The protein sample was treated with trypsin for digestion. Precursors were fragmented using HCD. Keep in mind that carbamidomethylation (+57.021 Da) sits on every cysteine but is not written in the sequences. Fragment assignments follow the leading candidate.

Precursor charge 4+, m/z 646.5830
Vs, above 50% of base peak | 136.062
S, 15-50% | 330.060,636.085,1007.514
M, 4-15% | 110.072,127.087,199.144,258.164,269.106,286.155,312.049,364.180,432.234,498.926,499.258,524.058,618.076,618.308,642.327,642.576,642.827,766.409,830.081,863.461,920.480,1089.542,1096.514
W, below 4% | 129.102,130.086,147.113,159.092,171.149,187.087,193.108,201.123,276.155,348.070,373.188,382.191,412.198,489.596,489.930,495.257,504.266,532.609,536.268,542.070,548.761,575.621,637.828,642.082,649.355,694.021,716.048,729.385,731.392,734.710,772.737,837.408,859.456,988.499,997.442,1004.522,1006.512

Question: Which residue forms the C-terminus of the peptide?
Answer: Lysine, written K.

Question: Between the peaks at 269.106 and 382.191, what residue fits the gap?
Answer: The distance between the peaks is 113.085, which fits the residue mass of leucine or isoleucine (L/I), 113.084.

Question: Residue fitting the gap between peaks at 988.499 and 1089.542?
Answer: The interval measures 101.043 and matches threonine (T), residue mass 101.048.

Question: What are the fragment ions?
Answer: y1 at 147.113 | y2 at 276.155 | y4 at 504.266 | y5 at 618.308 | y6 at 731.392 | y7 at 859.456 | y8 at 988.499 | y9 at 1089.542 | y19^3+ at 734.710 | b2 at 269.106 | b3 at 382.191 | b5 at 536.268 | b6 at 649.355 | b13^3+ at 498.926 | b14^3+ at 532.609 | b15^3+ at 575.621 | b18^3+ at 694.021 | y1-H2O at 129.102 | y1-NH3 at 130.086 | b3-H2O at 364.180 | parent-H2O^4+ at 642.082 | parent-NH3^4+ at 642.327 | imm H at 110.072 | b13^3+ 13C at 499.258 | parent-NH3^4+ 13C at 642.576 | parent-NH3^4+ 13C2 at 642.827

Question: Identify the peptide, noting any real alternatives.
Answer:
  HMLPGLSHNKEHLTEQINVEEK 0.99

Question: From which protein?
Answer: PHD finger protein 3 (PHF3, Q92576), residues 1679 to 1700.

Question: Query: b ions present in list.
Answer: b2, b3, b5, b6, b13, b14, b15 and b18.